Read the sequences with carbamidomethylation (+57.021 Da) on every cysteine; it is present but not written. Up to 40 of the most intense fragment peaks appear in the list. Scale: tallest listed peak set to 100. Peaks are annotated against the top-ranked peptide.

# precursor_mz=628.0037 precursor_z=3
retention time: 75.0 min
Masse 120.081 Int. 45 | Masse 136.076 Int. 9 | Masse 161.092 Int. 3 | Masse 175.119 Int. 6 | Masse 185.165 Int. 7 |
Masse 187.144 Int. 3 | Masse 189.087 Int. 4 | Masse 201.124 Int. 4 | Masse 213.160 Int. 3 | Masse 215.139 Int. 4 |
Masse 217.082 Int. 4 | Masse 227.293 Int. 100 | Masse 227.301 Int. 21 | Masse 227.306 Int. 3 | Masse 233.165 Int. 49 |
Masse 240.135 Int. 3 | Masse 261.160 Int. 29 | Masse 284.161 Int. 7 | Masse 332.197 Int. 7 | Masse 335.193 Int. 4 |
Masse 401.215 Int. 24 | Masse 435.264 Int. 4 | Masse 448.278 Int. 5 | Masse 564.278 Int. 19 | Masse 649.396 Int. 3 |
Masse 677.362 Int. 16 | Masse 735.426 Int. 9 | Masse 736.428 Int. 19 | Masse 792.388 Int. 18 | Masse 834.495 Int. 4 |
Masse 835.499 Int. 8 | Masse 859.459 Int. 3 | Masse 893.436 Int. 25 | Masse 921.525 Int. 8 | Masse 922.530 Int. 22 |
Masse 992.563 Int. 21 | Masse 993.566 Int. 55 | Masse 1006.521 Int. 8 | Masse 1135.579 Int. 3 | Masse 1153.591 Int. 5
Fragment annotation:
175.12: y1
401.22: y3
564.28: y4
677.36: y5
792.39: y6
893.44: y7
1006.52: y8
1153.59: y9
189.09: b2
1135.58: y9-H2O
284.16: b3-H2O
859.46: b8-NH3
161.09: a2
120.08: immonium F
136.08: immonium Y
Proposed peptides: {"STLINSLFLTDLYPER": "high, 99%"}
Modifications: none
Chemical formula: C86H136N20O27
Monoisotopic mass: 1880.9884 Da
Mass error: +0.5 ppm
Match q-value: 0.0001
From protein: Septin-2 (SEPTIN2, Q15019)
Organism: Homo sapiens
Order not fixed by the main ion series: S1-T2, L3-L7, P14-E15
Looks chimeric with: FLASVSTVLTSK [z=2] - b2 261.16, b3 332.20, y3 335.19, y4 448.28, y7 735.43, y8 834.50, y9 921.53, y10 992.56

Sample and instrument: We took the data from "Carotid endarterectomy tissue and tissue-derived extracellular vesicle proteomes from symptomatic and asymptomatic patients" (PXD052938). Organism of origin: Homo sapiens. Enzyme used for proteolysis: trypsin. The measurements used Orbitrap Exploris 480 as the mass spectrometer and HCD for fragmentation.